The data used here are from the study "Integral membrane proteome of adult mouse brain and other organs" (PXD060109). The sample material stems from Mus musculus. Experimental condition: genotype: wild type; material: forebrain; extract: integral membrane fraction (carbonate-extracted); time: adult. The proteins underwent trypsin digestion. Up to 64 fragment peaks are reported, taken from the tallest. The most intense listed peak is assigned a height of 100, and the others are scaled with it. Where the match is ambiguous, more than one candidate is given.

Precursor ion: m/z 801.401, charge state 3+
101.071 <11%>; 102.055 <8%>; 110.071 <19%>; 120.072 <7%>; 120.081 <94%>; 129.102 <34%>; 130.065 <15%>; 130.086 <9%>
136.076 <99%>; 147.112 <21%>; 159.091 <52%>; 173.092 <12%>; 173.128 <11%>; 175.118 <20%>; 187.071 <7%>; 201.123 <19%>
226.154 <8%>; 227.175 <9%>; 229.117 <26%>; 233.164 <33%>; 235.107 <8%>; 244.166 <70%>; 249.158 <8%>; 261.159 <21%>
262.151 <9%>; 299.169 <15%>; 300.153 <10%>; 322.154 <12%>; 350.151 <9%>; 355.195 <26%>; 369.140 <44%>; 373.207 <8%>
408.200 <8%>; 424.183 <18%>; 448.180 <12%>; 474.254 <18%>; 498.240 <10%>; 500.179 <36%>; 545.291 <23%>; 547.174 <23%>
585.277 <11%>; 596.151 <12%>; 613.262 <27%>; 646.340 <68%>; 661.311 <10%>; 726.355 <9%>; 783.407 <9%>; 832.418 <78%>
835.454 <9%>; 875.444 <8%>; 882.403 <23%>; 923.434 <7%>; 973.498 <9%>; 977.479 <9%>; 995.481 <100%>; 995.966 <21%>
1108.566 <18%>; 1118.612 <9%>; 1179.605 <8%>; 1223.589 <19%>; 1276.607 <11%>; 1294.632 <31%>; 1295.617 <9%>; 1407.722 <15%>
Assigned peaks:
101.071: Imm-Q
102.055: Imm-E
120.081: Imm-F
129.102: y1-H2O+
130.086: y1-NH3+
136.076: Imm-Y
147.112: y1+
159.091: Imm-W
173.092: int(TA)
187.071: int(DA)
226.154: y2-H2O+
227.175: int(IL)
229.117: y4-NH3++
233.164: a2+
235.107: int(FS)
244.166: y2+
261.159: b2+
300.153: int(LDA)
322.154: int(YW-CO)
350.151: int(YW)
355.195: y3-H2O+
373.207: y3+
408.200: y7-NH3++
448.180: int(FGQD)
474.254: y4+
498.240: y8++
545.291: y5+
646.340: y6+
832.418: y7+
882.403: b8+
977.479: b9-H2O+
995.481: b9+
1108.566: b10+
1179.605: y10+
1223.589: b11+
1276.607: b12-H2O+
1294.632: b12+
1407.722: b13+
Likeliest peptide: LFSSFGQDILDALYWTATEPK [confident]
Modifications: none
Explained intensity: 72%
Backbone bonds with an ion: 14 of 20
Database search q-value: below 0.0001
Protein: Transmembrane anterior posterior transformation protein 1 (Tapt1, Q4VBD2)
Residues: 206-226
Taxon: Mus musculus
Stretches of unproven order: L1-F2, S3-D8